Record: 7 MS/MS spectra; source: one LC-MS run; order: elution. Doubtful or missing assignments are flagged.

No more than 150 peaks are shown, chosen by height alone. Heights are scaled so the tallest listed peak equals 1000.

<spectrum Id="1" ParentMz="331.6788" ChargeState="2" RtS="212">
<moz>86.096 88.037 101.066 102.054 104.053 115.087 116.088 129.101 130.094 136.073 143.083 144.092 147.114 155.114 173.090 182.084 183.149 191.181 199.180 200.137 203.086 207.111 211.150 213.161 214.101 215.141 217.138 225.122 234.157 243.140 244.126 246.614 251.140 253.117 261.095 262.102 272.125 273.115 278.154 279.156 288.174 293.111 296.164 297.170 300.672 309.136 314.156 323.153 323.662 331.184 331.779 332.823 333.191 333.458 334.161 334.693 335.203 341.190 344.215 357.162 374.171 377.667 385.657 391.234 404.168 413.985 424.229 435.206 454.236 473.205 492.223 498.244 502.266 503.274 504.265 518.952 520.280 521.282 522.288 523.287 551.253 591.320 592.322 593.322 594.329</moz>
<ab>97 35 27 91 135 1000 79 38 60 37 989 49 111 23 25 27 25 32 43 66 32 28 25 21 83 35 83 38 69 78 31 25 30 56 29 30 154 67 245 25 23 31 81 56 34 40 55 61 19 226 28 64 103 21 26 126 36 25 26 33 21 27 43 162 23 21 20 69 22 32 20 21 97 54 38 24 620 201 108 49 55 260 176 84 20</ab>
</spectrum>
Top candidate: unassigned
Measured neutral mass: 661.343 Da

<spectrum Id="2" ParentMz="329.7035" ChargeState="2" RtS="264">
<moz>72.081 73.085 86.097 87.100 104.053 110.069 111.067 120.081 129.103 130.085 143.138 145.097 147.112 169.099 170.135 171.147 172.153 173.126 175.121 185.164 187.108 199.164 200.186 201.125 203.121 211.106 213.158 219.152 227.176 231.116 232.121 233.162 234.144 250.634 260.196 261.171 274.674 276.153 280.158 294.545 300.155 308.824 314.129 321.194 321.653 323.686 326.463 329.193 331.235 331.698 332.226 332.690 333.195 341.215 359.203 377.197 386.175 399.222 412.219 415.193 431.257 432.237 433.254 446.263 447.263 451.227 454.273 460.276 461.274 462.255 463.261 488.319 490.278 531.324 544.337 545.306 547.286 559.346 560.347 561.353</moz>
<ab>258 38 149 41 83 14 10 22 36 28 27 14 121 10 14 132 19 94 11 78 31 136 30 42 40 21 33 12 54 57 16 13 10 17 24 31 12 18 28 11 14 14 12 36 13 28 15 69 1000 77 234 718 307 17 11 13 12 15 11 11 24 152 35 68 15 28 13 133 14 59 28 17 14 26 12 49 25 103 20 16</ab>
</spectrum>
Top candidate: unknown
Measured neutral mass: 657.392 Da

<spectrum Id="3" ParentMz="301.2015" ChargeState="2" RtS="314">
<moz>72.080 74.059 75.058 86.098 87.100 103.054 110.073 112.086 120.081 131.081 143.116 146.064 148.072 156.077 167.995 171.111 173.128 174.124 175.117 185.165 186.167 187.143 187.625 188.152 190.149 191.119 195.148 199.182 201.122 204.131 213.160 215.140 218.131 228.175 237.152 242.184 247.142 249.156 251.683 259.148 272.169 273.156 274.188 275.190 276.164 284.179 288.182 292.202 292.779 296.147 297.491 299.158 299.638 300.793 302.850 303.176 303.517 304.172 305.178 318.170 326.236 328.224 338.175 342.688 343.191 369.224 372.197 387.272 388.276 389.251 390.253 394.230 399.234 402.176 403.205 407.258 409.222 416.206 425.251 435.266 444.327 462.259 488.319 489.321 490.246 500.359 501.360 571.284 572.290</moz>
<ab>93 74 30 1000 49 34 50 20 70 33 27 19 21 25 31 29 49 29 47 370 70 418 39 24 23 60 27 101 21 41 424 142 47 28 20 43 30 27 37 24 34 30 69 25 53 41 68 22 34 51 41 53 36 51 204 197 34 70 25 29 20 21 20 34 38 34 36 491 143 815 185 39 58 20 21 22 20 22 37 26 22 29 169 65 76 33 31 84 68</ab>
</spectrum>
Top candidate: no peptide assigned
Measured neutral mass: 600.388 Da

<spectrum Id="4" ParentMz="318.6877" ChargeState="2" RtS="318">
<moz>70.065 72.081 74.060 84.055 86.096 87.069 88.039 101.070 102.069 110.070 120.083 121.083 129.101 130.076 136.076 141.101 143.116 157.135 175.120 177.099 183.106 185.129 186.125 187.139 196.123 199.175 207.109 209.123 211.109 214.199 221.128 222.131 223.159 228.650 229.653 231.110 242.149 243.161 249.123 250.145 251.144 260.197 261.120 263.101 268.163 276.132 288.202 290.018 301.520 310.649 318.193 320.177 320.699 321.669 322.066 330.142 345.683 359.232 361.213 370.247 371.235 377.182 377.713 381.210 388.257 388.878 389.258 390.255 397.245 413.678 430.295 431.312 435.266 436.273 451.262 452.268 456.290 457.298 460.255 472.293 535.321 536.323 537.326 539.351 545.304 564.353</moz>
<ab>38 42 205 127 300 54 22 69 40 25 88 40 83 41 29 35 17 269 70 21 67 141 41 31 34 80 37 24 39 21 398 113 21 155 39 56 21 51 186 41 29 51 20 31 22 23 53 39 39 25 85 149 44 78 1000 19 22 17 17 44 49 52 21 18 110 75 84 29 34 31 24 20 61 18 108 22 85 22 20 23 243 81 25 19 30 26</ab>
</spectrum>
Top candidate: unknown
Measured neutral mass: 635.361 Da

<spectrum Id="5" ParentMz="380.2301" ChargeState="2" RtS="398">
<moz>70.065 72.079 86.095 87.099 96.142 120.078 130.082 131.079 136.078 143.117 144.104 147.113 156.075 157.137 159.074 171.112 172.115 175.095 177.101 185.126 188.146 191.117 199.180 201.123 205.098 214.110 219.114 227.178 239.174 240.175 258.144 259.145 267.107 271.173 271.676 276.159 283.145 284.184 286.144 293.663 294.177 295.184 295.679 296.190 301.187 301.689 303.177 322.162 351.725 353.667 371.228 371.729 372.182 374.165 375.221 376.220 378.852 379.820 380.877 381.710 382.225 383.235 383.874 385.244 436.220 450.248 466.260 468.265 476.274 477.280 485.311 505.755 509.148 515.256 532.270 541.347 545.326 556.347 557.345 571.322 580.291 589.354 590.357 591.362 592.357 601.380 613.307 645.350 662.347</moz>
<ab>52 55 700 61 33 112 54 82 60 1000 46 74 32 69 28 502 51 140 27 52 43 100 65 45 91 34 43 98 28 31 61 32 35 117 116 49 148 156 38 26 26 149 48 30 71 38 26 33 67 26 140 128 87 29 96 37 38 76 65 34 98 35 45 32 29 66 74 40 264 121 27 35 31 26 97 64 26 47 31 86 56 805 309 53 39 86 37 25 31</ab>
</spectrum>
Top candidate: GLLTVEK
Certainty: good, 85%
Chemical formula: C34H62N8O11
Calculated monoisotopic mass: 758.4538 Da
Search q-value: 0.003
From protein: Aconitate hydratase B (acnB, Q88KF1)
Measured neutral mass: 758.446 Da
Assigned peaks:
m/z 143.117: a2
m/z 589.354: y5
m/z 86.095: imm L/I
m/z 171.112: b2
m/z 590.357: y5 13C
m/z 476.274: y4
m/z 295.184: y5 2+
m/z 371.228: prec-H2O 2+
m/z 371.729: prec-H2O 2+ 13C
m/z 477.280: y4 13C
m/z 375.221: y3
m/z 147.113: y1
m/z 351.725: y6 2+
m/z 87.099: imm L/I 13C
m/z 258.144: y2-H2O
m/z 72.079: imm V
m/z 591.362: y5 13C2
m/z 172.115: b2 13C
m/z 276.159: y2
m/z 201.123: TV internal
m/z 385.244: b4

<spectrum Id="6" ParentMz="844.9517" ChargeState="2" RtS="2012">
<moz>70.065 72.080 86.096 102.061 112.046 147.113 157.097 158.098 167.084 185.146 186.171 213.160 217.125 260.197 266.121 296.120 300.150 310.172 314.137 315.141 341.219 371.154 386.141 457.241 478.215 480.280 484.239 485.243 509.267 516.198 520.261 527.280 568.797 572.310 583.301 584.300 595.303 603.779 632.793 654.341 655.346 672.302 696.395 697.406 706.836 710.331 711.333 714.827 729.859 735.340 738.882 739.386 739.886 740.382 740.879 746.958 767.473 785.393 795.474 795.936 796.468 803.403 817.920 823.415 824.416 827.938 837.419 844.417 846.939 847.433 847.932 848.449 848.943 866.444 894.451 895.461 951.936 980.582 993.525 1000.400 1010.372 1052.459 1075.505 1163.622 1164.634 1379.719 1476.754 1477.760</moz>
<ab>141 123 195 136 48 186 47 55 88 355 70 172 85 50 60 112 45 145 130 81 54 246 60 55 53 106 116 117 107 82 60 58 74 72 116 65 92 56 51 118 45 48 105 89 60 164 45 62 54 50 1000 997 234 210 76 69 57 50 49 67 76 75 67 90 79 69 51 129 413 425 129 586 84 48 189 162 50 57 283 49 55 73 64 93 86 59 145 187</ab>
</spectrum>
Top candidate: no peptide assigned
Measured neutral mass: 1687.889 Da

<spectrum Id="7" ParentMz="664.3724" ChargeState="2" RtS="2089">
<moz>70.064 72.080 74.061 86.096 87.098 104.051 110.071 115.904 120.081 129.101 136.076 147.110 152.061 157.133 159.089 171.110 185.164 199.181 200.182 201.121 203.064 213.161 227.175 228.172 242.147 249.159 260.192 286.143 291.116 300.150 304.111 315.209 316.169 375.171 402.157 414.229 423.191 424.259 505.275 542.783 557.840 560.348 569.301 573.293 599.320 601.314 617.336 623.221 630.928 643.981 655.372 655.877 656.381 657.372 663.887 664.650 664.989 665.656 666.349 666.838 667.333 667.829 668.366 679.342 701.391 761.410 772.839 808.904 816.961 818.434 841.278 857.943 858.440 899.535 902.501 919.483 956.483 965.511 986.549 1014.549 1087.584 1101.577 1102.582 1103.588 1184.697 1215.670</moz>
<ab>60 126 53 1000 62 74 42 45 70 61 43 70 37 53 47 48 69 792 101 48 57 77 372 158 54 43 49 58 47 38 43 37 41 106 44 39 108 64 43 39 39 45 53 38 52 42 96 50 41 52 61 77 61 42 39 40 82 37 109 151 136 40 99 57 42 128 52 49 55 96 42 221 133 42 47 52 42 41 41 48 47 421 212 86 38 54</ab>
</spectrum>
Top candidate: LLSDTYVLYLK
Certainty: tentative, 45%
Measured neutral mass: 1326.730 Da
Assigned peaks:
m/z 86.096: imm L/I
m/z 199.181: a2
m/z 1101.577: y9
m/z 227.175: b2
m/z 1102.582: y9 13C
m/z 72.080: imm V
m/z 200.182: a2 13C
m/z 1103.588: y9 13C2
m/z 655.877: prec-H2O 2+ 13C
m/z 213.161: VL internal
m/z 147.110: y1
m/z 185.164: VL-CO internal
m/z 87.098: imm L/I 13C
m/z 129.101: y1-H2O
m/z 656.381: prec-H2O 2+ 13C2
m/z 655.372: prec-H2O 2+
m/z 203.064: SD internal
m/z 599.320: y10-NH3 2+
m/z 260.192: y2
m/z 1014.549: y8
m/z 201.121: LS internal
m/z 304.111: SDT internal
m/z 136.076: imm Y
m/z 542.783: y9-NH3 2+

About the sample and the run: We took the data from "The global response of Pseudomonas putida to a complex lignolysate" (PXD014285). The sample analysed here came from Pseudomonas putida KT2440. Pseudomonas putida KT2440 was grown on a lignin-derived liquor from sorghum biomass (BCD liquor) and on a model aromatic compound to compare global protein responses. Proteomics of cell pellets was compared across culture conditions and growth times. Cell pellet proteins extracted, quantified by BioRad DC assay, reduced, alkylated, trypsin digested; 20 ug peptides analysed on Agilent 1290 UHPLC coupled to 6550 iFunnel Q-TOF. Sample conditions: strain: KT2440; material: cell pellet; time: 10 hours. Proteins were digested with trypsin. The instrument was 6550 iFunnel Q-TOF LC/MS.